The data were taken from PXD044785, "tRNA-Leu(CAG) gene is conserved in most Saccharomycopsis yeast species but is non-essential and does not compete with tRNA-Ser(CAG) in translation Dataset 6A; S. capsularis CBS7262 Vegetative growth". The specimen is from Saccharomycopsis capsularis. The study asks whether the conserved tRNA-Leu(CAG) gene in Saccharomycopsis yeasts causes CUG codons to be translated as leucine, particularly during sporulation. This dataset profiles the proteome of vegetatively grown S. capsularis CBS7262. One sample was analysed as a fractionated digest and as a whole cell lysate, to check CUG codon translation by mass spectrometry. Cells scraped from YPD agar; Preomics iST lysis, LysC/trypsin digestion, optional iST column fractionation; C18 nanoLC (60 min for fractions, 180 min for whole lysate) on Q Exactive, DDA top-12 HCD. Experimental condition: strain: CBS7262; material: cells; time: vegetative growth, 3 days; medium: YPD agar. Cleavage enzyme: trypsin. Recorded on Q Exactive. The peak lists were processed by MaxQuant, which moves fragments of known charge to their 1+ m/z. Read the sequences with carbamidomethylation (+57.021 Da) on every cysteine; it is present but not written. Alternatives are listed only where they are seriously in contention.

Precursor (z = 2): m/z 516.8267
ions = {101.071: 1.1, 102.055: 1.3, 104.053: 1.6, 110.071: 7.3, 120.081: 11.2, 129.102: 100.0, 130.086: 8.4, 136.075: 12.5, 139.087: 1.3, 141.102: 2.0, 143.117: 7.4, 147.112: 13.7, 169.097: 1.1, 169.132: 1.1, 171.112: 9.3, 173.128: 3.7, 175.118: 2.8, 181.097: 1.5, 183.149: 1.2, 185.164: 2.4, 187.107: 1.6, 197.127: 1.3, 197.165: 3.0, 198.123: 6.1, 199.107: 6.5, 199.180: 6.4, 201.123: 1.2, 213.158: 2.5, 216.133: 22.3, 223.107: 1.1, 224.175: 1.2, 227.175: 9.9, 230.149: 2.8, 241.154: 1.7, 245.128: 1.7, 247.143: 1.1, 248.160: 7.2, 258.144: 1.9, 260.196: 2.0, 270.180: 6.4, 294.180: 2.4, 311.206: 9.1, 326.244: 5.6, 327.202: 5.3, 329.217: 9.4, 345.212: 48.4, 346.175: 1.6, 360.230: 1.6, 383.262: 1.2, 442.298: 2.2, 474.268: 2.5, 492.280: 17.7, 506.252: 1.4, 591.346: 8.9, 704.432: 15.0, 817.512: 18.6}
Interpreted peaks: 147.112 is y1 +K, 248.160 is y2 +T, 345.212 is y3 +P, 492.280 is y4 +F, 591.346 is y5 +V, 704.432 is y6 +I, 817.512 is y7 +L, 216.133 is b2 +SK, 329.217 is b3 +L, 442.298 is b4 +I, 129.102 is y1-H2O, 130.086 is y1-NH3, 230.149 is y2-H2O, 327.202 is y3-H2O, 474.268 is y4-H2O, 198.123 is b2-H2O, 199.107 is b2-NH3, 311.206 is b3-H2O, 185.164 is internal-IV-CO, 199.180 is internal-LI-CO, 213.158 is internal-IV, 227.175 is internal-LI, 245.128 is internal-FP, 247.143 is internal-VF, 326.244 is internal-LIV, 346.175 is internal-FPT, 120.081 is F immonium
Rank 1: SKLIVFPTK
Chance of being right: 0.99
Theoretical neutral mass: 1031.6379 Da; Error: +0.9 ppm; Share of listed intensity explained: 81%; Bonds covered: 7 of 8; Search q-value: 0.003; Source protein: 60S ribosomal protein L13 (DASC09_007020, A0AAV5QFH7); Specificity: one end was not made by the enzyme; Residues the ladder does not order: S1-K2